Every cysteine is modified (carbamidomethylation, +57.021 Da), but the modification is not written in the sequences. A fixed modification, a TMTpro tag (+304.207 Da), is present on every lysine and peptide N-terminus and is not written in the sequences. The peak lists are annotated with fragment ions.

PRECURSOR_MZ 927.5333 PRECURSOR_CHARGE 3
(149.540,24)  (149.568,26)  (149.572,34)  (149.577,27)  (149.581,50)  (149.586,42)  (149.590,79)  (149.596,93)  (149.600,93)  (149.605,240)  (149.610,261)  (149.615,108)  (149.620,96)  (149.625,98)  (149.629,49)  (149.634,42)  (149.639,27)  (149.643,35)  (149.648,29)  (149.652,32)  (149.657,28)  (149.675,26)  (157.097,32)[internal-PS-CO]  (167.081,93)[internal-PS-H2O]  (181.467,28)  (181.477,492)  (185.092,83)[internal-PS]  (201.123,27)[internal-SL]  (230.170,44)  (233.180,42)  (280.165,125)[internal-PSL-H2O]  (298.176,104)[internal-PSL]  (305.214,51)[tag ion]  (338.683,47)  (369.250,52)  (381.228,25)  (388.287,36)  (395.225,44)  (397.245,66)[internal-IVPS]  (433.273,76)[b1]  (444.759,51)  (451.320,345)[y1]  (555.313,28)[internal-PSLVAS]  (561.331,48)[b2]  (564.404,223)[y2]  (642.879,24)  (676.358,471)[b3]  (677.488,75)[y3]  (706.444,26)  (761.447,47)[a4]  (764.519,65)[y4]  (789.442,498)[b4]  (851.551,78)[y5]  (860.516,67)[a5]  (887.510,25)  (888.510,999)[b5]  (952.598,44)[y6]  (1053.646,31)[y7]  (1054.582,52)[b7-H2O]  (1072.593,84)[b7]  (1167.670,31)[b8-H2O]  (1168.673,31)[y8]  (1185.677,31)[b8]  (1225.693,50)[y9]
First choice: QQDIVPSLVASIGDTTSSLLK
Assignment confidence: 0.99
Chemical formula: C110[13C]14H212N26[15N]4O40; Bonds covered: 16 of 20; Precursor neutral mass: 2779.578 Da

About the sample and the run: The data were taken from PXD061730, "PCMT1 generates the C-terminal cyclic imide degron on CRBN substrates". Organisms in this study: Homo sapiens and Mus musculus. Recorded for this sample: run type: fraction series; material: hippocampus; tmt channels: wild type and Crbn knockout mice (4 each); fraction: 4. Protease used: trypsin. Note that the data were acquired on Orbitrap Eclipse with HCD fragmentation.